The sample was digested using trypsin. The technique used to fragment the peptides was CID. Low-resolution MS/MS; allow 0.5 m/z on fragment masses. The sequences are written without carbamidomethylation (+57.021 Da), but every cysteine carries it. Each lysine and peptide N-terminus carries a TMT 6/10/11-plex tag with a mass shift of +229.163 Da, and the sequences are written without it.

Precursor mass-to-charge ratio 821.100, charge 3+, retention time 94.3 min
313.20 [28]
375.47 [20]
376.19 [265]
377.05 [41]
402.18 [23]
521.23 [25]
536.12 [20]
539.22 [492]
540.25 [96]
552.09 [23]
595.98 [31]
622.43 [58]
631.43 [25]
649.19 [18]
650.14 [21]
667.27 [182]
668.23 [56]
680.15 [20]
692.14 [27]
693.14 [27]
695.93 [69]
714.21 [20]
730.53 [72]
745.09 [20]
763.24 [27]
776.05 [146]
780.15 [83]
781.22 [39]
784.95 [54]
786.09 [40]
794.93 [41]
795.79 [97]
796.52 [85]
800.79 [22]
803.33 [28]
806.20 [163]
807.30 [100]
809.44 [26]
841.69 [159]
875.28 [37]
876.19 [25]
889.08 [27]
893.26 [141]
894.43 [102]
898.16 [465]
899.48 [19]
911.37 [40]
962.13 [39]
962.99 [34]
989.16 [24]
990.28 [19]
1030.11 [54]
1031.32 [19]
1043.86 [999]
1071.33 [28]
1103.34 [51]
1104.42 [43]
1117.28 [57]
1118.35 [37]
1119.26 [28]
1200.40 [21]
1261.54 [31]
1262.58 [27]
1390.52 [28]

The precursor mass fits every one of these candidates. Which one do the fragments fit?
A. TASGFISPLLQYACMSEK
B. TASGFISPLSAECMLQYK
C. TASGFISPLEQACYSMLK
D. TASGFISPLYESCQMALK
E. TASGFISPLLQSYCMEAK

Candidate B: TASGFISPLSAECMLQYK. Count the b and y ions that match: 11 for A, 19 for B, 10 for C, 10 for D and 11 for E.

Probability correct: 99%
Labelled peaks: y1+ at 376.19, y2+ at 539.22, y3+ at 667.27, y4+ at 780.15, y5+ at 911.37, y6+ at 1071.33, y6++ at 536.12, y7+ at 1200.40, y11++ at 784.95, b2+ at 402.18, b5+ at 693.14, b6+ at 806.20, b7+ at 893.26, b9+ at 1103.34, b9++ at 552.09, b11+ at 1261.54, b12+ at 1390.52, b14++ at 841.69, b15++ at 898.16, b17++ at 1043.86, y3-H2O+ at 649.19, y3-NH3+ at 650.14, y4-NH3+ at 763.24, b7-H2O+ at 875.28, b13++ or y11-H2O++ at 776.05, y1+ 13C at 377.05, y2+ 13C at 540.25, y3+ 13C at 668.23, y4+ 13C at 781.22, b6+ 13C at 807.30, b7-H2O+ 13C at 876.19, b7+ 13C at 894.43, b9+ 13C at 1104.42, b11+ 13C at 1262.58